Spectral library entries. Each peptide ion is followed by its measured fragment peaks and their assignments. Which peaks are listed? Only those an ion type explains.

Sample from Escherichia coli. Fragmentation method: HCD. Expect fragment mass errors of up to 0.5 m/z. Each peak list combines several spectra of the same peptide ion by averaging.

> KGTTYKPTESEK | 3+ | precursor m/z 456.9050
(129.0,999) (y1-H2O)
(136.0,87) (immonium Y)
(147.1,125) (y1)
(345.7,395) (y6++)
(360.2,102) (a4)
(363.1,275) (y3)
(371.2,80) (b4-NH3)
(388.2,59) (b4)
(492.1,98) (y4)
(551.4,92) (b5)
(593.3,204) (y5)
(621.0,159) (y11++)
(679.4,59) (b6)
(690.3,528) (y6)
(691.3,196) (y6 isotope)
(818.5,84) (y7)
Conf.: confident

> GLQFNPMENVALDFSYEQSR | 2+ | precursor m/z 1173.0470
(175.2,329) (y1)
(299.1,402) (b3)
(519.2,367) (y4)
(560.2,521) (b5)
(657.3,357) (b6)
(769.4,670) (y6)
(916.5,619) (y7)
(1031.3,625) (y8 or b9)
(1215.6,999) (y10)
(1314.7,324) (y11 or b12)
Conf.: confident